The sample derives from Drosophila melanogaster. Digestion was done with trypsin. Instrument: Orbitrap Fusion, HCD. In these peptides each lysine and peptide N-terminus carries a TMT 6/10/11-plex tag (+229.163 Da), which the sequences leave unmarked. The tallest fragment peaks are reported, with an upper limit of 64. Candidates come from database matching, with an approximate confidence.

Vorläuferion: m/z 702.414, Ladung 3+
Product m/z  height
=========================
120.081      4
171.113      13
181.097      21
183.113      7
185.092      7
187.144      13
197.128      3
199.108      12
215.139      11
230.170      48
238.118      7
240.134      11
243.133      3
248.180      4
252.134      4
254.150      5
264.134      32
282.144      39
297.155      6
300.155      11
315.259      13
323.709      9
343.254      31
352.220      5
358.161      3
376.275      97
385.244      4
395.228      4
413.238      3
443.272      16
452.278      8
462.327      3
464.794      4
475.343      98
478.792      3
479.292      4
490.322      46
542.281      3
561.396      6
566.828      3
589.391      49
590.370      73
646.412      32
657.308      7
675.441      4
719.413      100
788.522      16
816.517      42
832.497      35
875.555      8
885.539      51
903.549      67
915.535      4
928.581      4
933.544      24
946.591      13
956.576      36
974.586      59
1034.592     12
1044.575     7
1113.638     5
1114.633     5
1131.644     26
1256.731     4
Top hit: IFVGGLSAPTTLEDVK (confident)
PTMs: only the fixed ones
Intensity explained: 88%
Taxon: Drosophila melanogaster
Identified fragments: 120.081 is imm(F), 171.113 is internal GL, 181.097 is internal PT-18, 187.144 is internal TL-28, 197.128 is internal TL-18, 199.108 is internal PT, 215.139 is internal TL, 230.170 is cleaved tag, 243.133 is internal LE, 282.144 is internal PTT-18, 300.155 is internal PTT, 315.259 is a1, 343.254 is b1, 358.161 is internal LED, 376.275 is y1, 413.238 is internal PTTL, 462.327 is a2, 475.343 is y2, 490.322 is b2, 542.281 is internal PTTLE, 561.396 is a3, 589.391 is b3, 590.370 is y3, 646.412 is b4, 657.308 is internal PTTLED, 719.413 is y4, 788.522 is a6, 816.517 is b6, 832.497 is y5, 875.555 is a7, 885.539 is b7-18, 903.549 is b7, 915.535 is y6-18, 933.544 is y6, 946.591 is a8, 956.576 is b8-18, 974.586 is b8, 1034.592 is y7, 1113.638 is y8-18, 1114.633 is y8-18 M+1, 1131.644 is y8